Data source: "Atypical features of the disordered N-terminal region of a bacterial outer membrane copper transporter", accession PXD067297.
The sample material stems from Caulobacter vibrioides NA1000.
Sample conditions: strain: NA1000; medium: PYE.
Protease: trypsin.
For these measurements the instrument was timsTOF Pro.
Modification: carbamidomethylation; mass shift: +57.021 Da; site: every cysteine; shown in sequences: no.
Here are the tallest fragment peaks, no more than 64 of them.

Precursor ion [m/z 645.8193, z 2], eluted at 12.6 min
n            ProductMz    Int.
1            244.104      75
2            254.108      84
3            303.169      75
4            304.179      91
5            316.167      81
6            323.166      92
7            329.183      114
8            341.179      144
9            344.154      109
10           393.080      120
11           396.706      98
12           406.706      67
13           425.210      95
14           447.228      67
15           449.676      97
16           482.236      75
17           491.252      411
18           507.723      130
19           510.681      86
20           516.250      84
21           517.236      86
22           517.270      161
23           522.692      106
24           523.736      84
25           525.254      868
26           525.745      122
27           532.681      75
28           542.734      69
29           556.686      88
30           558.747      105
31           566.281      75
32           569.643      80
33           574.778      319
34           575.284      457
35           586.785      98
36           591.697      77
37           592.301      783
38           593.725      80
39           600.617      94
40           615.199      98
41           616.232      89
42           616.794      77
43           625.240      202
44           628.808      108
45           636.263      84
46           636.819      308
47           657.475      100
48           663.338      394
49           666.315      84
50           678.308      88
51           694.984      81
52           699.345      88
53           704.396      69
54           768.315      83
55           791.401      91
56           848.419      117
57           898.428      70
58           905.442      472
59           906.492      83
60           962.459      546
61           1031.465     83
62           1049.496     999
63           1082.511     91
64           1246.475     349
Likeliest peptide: AAVSGGGQATSTQR (confident, 99%)
Modified residues: none | Calculated mass: 1289.6324 Da | Mass error: -6.5 ppm | Intensity explained: 58% | Species: Caulobacter vibrioides | Neutral mass: 1289.624 Da | Peptide ends: one end was not made by the enzyme | Order taken from the database: S11-R14
What each peak is: b4 (329.18), b6-H2O (425.21), b7-H2O (482.24), y4 (491.25), y11-H2O++ (516.25), y11++ (525.25), y12-NH3++ (566.28), y12++ (574.78), y5-NH3 (575.28), y5 (592.30), precursor-H2O++ (636.82), y6 (663.34), b9 (699.35), y7 (791.40), y8 (848.42), y9 (905.44), y10 (962.46), y11 (1049.50)